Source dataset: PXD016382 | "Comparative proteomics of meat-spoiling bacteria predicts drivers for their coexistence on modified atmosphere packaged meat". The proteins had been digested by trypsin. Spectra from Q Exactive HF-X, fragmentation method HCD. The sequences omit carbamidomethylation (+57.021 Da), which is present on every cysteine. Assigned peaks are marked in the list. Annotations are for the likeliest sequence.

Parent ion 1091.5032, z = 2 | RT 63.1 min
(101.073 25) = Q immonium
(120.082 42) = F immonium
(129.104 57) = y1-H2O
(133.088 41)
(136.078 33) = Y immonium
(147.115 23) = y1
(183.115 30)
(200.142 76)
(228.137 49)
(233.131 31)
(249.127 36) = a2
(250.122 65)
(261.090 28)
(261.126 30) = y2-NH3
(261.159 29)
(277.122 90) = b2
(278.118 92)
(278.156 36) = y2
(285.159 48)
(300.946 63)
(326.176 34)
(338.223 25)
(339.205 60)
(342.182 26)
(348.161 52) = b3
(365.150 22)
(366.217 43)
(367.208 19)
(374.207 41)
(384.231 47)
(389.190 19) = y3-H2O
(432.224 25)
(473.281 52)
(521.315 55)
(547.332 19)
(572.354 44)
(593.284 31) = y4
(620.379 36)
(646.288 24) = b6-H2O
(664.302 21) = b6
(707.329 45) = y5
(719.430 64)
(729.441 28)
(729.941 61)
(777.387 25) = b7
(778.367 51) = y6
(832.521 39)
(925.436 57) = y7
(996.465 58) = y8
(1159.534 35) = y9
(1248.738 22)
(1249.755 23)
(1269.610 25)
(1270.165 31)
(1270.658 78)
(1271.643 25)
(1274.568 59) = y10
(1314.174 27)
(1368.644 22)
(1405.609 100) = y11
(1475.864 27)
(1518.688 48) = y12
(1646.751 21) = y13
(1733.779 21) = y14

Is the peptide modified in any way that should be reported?
Modifications to report: none.

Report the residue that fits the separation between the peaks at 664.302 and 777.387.
Spacing 113.085 -> leucine or isoleucine (L/I), residue mass 113.084.

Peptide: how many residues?
Peptide length = 18 residues.

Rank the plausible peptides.
FEATSQIMDYAFANWEMK
Estimated probability: 99%

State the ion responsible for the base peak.
What appears at m/z 1405.609 is y11, namely the last 11 residues (MDYAFANWEMK), charge 1+.

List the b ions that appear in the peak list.
b2, b3, b6 and b7.

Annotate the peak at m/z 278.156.
For m/z 278.156, the assignment is y2: the last 2 residues (MK), charge 1+.

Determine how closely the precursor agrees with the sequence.
The deviation from the calculated m/z of 1091.4846 is +17.0 ppm.